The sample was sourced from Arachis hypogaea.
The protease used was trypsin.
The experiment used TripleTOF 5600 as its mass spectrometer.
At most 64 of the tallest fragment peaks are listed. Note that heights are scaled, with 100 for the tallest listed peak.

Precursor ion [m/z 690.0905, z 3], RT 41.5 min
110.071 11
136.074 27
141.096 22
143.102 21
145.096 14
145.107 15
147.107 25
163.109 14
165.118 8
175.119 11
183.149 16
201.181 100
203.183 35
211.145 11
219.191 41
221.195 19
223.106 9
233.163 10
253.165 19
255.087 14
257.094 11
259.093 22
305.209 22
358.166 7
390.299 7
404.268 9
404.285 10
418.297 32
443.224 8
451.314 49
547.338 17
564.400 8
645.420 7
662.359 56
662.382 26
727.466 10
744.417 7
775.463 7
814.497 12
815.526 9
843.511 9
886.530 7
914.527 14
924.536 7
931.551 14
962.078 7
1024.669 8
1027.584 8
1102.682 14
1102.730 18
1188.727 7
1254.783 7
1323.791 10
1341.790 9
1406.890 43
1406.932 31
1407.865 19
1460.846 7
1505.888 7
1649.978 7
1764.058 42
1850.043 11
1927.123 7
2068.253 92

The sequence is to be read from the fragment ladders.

The precursor appears at m/z 690.0905 with charge 3+; its neutral mass is 2067.250 Da.

y series, read from the C-terminus, starting from water plus a proton (19.018):
y1 451.314: +432.296 = K(+304.21)
y2 564.400: +113.086 = L/I
y3 727.466: +163.066 = Y
y4 814.497: +87.031 = S
y(n) 1406.890: +592.393 = a stretch of undetermined residues
From the final y ion to the full peptide (MH+): 661.37 = a stretch of undetermined residues

Here is the b series, read from the N-terminus and starting from a proton (1.007):
b1 418.297: +417.290 = L/I with the terminal +304.21
b2 547.338: +129.041 = E
b3 662.359: +115.021 = D
b4 775.463: +113.104 = L/I
b5 931.551: +156.088 = R
b(n) 1254.783: +323.232 = a stretch of undetermined residues

Sequence with mass gaps: [+304.2054]-LEDLR<gap 323.232>SYLK[+304.2054]. Read L as L or I.

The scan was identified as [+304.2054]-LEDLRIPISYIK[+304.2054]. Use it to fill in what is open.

- IPI: calculated 323.221, observed 323.232
Its calculated mass is 2067.255 Da, and the precursor gives 2067.250.

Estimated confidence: very strong
Labelled peaks: 2068.253 (precursor) | 662.359 (b3) | 451.314 (y1) | 1406.890 (y9) | 418.297 (b1) | 136.074 (Y immonium) | 547.338 (b2) | 931.551 (b5) | 914.527 (b5-NH3) | 814.497 (y4) | 1323.791 (b9-H2O) | 727.466 (y3) | 1341.790 (b9) | 564.400 (y2) | 744.417 (b10-NH3++) | 775.463 (b4) | 390.299 (a1) | 1254.783 (b8)